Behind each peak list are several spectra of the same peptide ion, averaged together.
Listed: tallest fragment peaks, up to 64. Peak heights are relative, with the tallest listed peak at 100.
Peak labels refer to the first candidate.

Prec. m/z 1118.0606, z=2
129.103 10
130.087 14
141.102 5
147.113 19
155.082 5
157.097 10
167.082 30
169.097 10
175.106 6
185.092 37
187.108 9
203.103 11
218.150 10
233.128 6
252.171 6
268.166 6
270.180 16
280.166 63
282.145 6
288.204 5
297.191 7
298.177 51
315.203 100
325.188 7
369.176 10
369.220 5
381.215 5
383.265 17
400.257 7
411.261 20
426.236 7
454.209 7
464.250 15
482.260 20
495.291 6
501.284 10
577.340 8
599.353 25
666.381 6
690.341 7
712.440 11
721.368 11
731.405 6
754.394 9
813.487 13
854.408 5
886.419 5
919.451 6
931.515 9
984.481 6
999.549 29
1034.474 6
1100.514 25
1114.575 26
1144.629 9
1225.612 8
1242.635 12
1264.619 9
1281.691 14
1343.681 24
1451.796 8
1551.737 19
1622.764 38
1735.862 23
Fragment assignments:
- y3, 315.203
- y3-NH3, 298.177
- y15, 1622.764
- b2-H2O, 185.092
- y10, 999.549
- y11, 1114.575
- y6, 599.353
- y13, 1343.681
- internal PSII, 411.261
- b5-H2O, 482.260
- y14, 1551.737
- y1, 147.113
- internal LVG, 270.180
- y1-NH3, 130.087
- y8, 813.487
- y12, 1242.635
- b2, 203.103
- y7, 712.440
- y1-H2O, 129.103
- b4-H2O, 369.176
- internal PA, 169.097
- internal VG, 157.097
- y2, 218.150
- y12-NH3, 1225.612
- y4-NH3, 426.236
- y3-H2O, 297.191
- internal PSIIAY[+44.9851], 690.341
- b3-H2O, 282.145
- a2, 175.106
- b7-H2O, 666.381
- internal PA-CO, 141.102
Top hit: TTPSIIAY[+44.9851]TQDGETLVGQPAK [very strong, 98%]
PTMs: nitration on Y8
Backbone bonds with an ion: 13 of 20
Species: Escherichia coli

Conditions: Organism of origin: Escherichia coli. Fragment ions were generated by HCD.